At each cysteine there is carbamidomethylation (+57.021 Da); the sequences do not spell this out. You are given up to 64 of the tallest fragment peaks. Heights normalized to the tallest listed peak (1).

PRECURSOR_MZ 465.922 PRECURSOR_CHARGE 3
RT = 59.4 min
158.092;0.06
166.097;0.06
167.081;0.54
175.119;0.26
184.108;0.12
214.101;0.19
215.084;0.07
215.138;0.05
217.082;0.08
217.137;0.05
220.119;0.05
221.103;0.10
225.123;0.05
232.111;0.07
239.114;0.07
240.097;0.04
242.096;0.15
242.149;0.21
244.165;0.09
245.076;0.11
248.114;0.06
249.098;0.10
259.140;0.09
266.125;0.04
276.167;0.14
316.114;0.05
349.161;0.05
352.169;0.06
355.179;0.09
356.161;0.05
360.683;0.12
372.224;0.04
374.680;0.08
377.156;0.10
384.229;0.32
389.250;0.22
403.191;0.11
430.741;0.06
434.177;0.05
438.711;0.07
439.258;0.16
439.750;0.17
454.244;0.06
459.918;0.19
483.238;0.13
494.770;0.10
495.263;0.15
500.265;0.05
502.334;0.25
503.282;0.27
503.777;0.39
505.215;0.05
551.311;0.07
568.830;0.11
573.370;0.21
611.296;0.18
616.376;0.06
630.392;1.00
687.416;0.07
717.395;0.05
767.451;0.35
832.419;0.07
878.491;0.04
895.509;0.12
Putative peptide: QMLQQHGALLTR
Confidence: firm
Alternatives: -
Molecular formula: C59H102N20O17S
Matched intensity: 65%
Bonds covered: 9 of 11
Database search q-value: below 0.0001
Species: Ruegeria pomeroyi
Order taken from the database: Q1-M2, L3-Q4
Assignments:
| m/z | ion |
|---|---|
| 175.119 | y1+ |
| 276.167 | y2+ |
| 389.250 | y3+ |
| 502.334 | y4+ |
| 573.370 | y5+ |
| 630.392 | y6+ |
| 767.451 | y7+ |
| 384.229 | y7++ |
| 895.509 | y8+ |
| 568.830 | y10++ |
| 158.092 | y1-NH3+ |
| 259.140 | y2-NH3+ |
| 372.224 | y3-NH3+ |
| 878.491 | y8-NH3+ |
| 439.258 | y8-H2O++ |
| 439.750 | y8-NH3++ |
| 503.282 | y9-H2O++ |
| 503.777 | y9-NH3++ |
| 242.096 | b2-H2O+ |
| 355.179 | b3-H2O+ |
| 356.161 | b3-NH3+ |
| 483.238 | b4-H2O+ |
| 611.296 | b5-H2O+ |
| 374.680 | b6-H2O++ |
| 403.191 | b7-H2O++ |
| 438.711 | b8-H2O++ |
| 232.111 | a2+ |
| 459.918 | precursor-H2O+++ |
| 215.138 | int LT |
| 242.149 | int LQ |
| 266.125 | int QH |

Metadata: The study covers Alteromonas macleodii and Ruegeria pomeroyi DSS-3. Experimental condition: strain: DSS-3; material: cells; medium: acetate. Digestion of the proteins employed trypsin. MS/MS acquired on Orbitrap Fusion.